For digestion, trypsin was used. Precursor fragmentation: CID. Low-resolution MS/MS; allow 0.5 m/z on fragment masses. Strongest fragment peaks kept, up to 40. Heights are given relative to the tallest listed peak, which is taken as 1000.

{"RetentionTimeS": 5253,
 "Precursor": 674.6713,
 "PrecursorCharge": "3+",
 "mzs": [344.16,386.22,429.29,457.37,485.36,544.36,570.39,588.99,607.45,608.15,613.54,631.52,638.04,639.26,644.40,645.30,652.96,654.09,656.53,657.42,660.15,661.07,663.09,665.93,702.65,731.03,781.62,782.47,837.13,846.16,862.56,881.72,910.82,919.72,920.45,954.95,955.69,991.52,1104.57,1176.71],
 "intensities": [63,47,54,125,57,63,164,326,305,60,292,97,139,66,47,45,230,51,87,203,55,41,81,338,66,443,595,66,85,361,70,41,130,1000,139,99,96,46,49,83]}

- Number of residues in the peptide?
  17 amino acid residues.

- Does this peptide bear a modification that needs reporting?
  Negative.

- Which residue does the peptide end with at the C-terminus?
  Lysine (K)

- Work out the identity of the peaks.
  544.36: b5-H2O
588.99: y9++
613.54: y15+++
638.04: y10++
663.09: b12++
702.65: y11++
731.03: y12++
781.62: y13++
837.13: y14-H2O++
846.16: y14++
910.82: y15-H2O++ or y15-NH3++
919.72: y15++
954.95: y16++

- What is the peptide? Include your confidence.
  IAFETGEPQSTYFTFRK
Confidence: 99%

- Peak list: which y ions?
  y9, y10, y11, y12, y13, y14, y15 and y16.

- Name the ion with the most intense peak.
  m/z 919.72 is labelled y15++, which refers to the last 15 residues (FETGEPQSTYFTFRK), charge 2+.